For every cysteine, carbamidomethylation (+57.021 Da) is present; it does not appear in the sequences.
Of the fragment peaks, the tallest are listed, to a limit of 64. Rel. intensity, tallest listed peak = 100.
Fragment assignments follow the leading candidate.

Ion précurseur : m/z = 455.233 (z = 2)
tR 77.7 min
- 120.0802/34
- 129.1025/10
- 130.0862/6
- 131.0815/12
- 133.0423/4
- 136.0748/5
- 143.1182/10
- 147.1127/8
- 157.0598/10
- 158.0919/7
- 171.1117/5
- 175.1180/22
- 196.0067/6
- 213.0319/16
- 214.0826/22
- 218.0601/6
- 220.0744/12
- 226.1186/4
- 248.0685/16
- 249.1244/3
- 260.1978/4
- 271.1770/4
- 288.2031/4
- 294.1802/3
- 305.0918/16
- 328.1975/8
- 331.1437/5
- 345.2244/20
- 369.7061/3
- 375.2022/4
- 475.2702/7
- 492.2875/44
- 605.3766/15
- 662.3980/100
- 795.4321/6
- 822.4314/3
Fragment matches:
m/z 175.12: y1 +R
m/z 288.20: y2 +L
m/z 345.22: y3 +G
m/z 492.29: y4 +F
m/z 605.38: y5 +L
m/z 662.40: y6 +G
m/z 822.43: y7 +C
m/z 248.07: b2 +SC
m/z 305.09: b3 +G
m/z 158.09: y1-17
m/z 271.18: y2-17
m/z 328.20: y3-17
m/z 475.27: y4-17
m/z 220.07: a2
m/z 143.12: int. GL-28
m/z 171.11: int. GL
m/z 218.06: int. CG
m/z 331.14: int. CGL
m/z 375.20: int. GLFG
m/z 120.08: immonium F
m/z 133.04: immonium C(cam)
Likeliest peptide: SCGLFGLR
Reliability: 0.99
Mods: only the fixed ones
Chemical formula: C39H64N12O11S
Intensity explained: 75%
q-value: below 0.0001
Residues the ladder does not order: none

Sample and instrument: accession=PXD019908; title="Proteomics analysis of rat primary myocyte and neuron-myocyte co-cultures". Source organism: Rattus norvegicus. Proteins were digested with trypsin. Analysis was carried out on Q Exactive.